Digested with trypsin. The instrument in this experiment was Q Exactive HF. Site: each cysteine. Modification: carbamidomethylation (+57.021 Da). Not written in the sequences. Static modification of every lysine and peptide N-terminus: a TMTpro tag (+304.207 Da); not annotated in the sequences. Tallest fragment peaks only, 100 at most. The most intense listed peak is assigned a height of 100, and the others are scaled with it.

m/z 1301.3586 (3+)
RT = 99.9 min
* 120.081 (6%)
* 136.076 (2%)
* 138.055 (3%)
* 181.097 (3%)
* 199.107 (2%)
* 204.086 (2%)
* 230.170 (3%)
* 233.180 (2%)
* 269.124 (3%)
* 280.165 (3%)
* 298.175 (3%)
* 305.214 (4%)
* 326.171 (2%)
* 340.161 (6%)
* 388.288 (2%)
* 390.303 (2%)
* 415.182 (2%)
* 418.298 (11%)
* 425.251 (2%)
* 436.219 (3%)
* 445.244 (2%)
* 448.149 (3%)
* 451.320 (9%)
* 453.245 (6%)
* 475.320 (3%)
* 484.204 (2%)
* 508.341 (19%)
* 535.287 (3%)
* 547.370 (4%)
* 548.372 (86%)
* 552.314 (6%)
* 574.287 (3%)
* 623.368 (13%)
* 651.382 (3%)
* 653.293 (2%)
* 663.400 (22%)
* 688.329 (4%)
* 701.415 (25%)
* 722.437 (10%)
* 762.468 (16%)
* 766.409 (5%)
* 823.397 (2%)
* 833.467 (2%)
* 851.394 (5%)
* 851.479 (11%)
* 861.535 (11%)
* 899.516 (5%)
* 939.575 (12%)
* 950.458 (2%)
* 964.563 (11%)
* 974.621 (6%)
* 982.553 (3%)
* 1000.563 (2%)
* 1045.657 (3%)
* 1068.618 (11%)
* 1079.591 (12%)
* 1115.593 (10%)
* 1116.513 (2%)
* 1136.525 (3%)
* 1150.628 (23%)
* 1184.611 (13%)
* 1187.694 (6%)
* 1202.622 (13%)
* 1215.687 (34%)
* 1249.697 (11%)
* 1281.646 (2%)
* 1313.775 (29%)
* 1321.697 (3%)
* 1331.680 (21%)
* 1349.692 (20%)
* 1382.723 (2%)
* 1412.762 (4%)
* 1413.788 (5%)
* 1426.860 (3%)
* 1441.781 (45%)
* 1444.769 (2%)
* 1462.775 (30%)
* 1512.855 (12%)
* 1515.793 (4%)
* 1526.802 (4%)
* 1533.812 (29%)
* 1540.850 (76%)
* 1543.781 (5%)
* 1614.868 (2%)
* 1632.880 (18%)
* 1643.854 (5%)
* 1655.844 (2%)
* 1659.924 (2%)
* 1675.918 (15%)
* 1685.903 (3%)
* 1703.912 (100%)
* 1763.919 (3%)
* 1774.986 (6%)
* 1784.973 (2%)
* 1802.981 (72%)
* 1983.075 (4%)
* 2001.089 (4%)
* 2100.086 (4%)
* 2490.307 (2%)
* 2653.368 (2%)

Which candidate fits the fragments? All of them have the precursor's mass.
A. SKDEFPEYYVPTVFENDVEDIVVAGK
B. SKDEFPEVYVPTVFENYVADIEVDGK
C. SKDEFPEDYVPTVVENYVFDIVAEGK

Answer: B
Matched ions (b and y): 6 for A, 23 for B and 6 for C.

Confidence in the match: high, 99%
Peak annotations: b9 (1703.912), b8 (1540.850), b10 (1802.981), b7 (1441.781), b5 (1215.687), y8 (1150.628), y2 (508.341), a9 (1675.918), y3 (623.368), y7 (1079.591), b3 (939.575), a8 (1512.855), y6 (964.563), b4 (1068.618), y9 (1249.697), y5 (851.479), y4 (722.437), b14-NH3++ (1115.593), y1 (451.320), a10 (1774.986), a5 (1187.694), immonium F (120.081), a7 (1413.788), b12 (2001.089), y10 (1412.762), y16 (2100.086), y11 (1526.802), whole tag (305.214), b12-H2O (1983.075), int. PTVFEN (688.329), b9-H2O (1685.903), int. VPT-H2O (280.165), int. PTVFE (574.287), int. VPT (298.175), int. PT-H2O (181.097), int. PT (199.107), y12 (1655.844), y5-H2O (833.467), b10-H2O (1784.973), b17 (2653.368), int. PEV (326.171), immonium Y (136.076), b16 (2490.307), int. PTVF (445.244)